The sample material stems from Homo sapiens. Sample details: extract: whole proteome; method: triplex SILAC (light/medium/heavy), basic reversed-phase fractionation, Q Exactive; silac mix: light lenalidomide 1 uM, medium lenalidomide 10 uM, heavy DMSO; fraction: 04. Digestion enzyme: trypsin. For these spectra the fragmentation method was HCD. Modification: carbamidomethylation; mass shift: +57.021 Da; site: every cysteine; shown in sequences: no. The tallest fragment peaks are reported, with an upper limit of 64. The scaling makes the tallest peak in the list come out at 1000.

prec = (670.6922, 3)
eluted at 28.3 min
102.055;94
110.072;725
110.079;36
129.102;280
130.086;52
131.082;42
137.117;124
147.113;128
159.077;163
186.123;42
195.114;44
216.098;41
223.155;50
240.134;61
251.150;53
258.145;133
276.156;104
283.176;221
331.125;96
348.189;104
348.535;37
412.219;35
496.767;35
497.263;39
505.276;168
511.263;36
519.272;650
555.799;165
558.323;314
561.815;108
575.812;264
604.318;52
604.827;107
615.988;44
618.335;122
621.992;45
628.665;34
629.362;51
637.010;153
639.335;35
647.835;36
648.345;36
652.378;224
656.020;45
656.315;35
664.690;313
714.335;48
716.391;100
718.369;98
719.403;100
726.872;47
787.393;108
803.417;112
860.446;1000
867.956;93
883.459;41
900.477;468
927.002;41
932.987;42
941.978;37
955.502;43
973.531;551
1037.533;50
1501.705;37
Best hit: TGGDNKTLLHLGSSAPGKEK
Estimated probability: 99%
Modifications: none | Elemental formula: C85H144N26O30 | Calculated monoisotopic mass: 2009.0542 Da | Bonds covered: 15 of 19 | Protein match: Centrosomal protein of 170 kDa (CEP170, Q5SW79) | Residues the ladder does not order: N5-K6, T7-L8, P16-K18
Annotated peaks:
imm(E)	102.06
imm(H)	110.07
y1-H2O	129.10
y1-NH3	130.09
a2	131.08
y1	147.11
b2	159.08
GK internal	186.12
b3	216.10
LH-CO internal	223.16
LH internal	251.15
y2-H2O	258.15
y2	276.16
PGK internal	283.18
b4	331.13
PGKE internal	412.22
b10 2+	519.27
y11 2+	555.80
y5	558.32
b11 2+	575.81
b12 2+	604.32
y6	629.36
y19 3+	637.01
b13-NH3 2+	639.34
b13 2+	647.84
parent-H2O 3+	664.69
y7	716.39
b15-NH3 2+	718.37
y14 2+	719.40
b15 2+	726.87
b8	787.39
y8	803.42
y9	860.45
b18 2+	867.96
b9-NH3	883.46
b9	900.48
y10	973.53
b10	1037.53